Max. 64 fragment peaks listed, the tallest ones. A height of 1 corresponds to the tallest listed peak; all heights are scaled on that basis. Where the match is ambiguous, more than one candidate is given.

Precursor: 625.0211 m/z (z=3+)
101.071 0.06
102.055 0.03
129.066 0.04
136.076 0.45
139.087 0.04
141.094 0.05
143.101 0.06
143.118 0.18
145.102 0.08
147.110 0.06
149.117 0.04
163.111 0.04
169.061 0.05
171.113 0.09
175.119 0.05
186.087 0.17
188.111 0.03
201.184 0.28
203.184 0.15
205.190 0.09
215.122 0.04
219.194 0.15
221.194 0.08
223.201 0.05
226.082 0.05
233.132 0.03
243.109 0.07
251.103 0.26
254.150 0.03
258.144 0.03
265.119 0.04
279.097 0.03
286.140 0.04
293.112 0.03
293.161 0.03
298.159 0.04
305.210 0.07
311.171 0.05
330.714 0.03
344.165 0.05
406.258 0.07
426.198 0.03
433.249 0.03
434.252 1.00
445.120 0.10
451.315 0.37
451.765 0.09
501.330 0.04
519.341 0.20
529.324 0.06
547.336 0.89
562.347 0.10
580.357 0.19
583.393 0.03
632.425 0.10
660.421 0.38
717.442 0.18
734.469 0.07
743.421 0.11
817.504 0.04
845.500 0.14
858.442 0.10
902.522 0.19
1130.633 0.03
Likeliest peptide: (itraq8)-ELLGQGIDYEK(itraq8) (very high, 99%)
Calculated monoisotopic mass: 1872.0454 Da; Mass error: -2.1 ppm; Backbone bonds with an ion: 10 of 10; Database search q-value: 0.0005; From protein: COMM domain containing 4 (Commd4, A0A8I5ZSV2); Location: 110-120; Observed mass: 1872.041 Da; Residues whose order the peaks leave open: none
Annotation:
m/z 101.071: immonium Q
m/z 102.055: immonium E
m/z 136.076: immonium Y
m/z 143.118: int(LG-CO)
m/z 171.113: int(LG)
m/z 186.087: int(GQ)
m/z 243.109: int(GQG)
m/z 251.103: int(DY-CO)
m/z 265.119: int(YE-CO)
m/z 279.097: int(DY)
m/z 286.140: int(GID)
m/z 293.112: int(YE)
m/z 305.210: tag ion
m/z 406.258: a1
m/z 434.252: b1
m/z 451.315: y1
m/z 519.341: a2
m/z 529.324: b2-H2O
m/z 547.336: b2
m/z 562.347: y2-H2O
m/z 580.357: y2
m/z 632.425: a3
m/z 660.421: b3
m/z 717.442: b4
m/z 743.421: y3
m/z 817.504: a5
m/z 845.500: b5
m/z 858.442: y4
m/z 902.522: b6
m/z 1130.633: b8

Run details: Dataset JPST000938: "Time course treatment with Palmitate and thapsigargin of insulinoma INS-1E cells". Biological source: Rattus rattus. Sample details: material: INS-1E insulinoma cells; strain: INS-1E. Digested with trypsin. The instrument was LTQ Orbitrap Velos, and the fragmentation method was HCD.